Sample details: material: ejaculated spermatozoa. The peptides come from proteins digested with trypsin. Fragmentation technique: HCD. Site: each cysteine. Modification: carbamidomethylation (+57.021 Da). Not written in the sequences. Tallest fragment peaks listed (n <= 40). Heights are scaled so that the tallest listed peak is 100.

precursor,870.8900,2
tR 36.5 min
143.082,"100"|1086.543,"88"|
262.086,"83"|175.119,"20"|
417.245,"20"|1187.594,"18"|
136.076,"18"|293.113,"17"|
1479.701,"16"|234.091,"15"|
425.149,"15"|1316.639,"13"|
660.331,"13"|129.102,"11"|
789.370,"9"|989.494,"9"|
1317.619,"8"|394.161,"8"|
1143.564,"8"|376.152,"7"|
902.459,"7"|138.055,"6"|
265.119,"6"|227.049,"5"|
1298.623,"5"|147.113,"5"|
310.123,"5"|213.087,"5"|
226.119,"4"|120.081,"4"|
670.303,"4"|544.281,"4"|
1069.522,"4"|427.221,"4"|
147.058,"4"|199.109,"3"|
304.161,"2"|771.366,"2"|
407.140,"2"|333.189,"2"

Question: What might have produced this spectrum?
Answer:
1) [+43.0058]-SMYETPSLEQDLER | near certain

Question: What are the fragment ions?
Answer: {"136.076": "immonium Y", "175.119": "y1", "199.109": "int(TP)", "234.091": "a2", "262.086": "b2", "265.119": "int(YE-CO)", "293.113": "int(YE)", "304.161": "y2", "376.152": "int(YET-H2O)", "394.161": "int(YET)", "407.140": "b3-H2O", "417.245": "y3", "425.149": "b3", "427.221": "int(PSLE)", "660.331": "y5", "670.303": "int(PSLEQD)", "771.366": "y6-H2O", "789.370": "y6", "902.459": "y7", "989.494": "y8", "1069.522": "y9-NH3", "1086.543": "y9", "1187.594": "y10", "1298.623": "y11-H2O", "1316.639": "y11", "1479.701": "y12"}

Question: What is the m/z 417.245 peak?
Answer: m/z 417.245 is labelled y3, which refers to the last 3 residues (LER), charge 1+.

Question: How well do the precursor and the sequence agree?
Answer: Taking 870.8909 as the calculated m/z, the error equals -1.0 ppm.

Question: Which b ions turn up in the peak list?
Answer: b2 and b3.

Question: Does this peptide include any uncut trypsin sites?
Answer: Zero missed sites.